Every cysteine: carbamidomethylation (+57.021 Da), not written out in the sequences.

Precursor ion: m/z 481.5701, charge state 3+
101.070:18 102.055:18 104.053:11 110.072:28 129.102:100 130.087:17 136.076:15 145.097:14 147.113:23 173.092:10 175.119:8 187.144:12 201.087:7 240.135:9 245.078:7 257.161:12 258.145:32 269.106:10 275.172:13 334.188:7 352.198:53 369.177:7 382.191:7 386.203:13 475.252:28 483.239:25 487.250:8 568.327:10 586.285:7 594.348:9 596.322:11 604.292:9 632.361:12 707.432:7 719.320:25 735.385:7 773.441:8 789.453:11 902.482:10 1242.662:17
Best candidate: TIHMLQDEAEQK (confident)
Modifications: none; Elemental formula: C60H99N17O22S; Calculated mass: 1441.6871 Da; Backbone bonds with an ion: 8 of 11; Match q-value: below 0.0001; Neutral mass: 1441.688 Da
Peaks accounted for: 129.102 is y1-18, 352.198 is b3, 258.145 is y2-17, 110.072 is imm H, 475.252 is y4, 483.239 is b4, 719.320 is y6, 147.113 is y1, 102.055 is imm E, 101.070 is imm Q, 130.087 is y1-17, 275.172 is y2, 386.203 is y3-18, 257.161 is y2-18, 187.144 is a2, 104.053 is imm M, 596.322 is b5, 568.327 is a5, 269.106 is int. HM, 173.092 is int. EA-28, 604.292 is y5, 586.285 is y5-18, 382.191 is int. IHM, 245.078 is int. DE, 334.188 is b3-18, 201.087 is int. EA

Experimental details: Recorded for this sample: organism: Treponema phagedenis; material: cell pellet. The proteins had been digested by trypsin. Instrument | Q Exactive.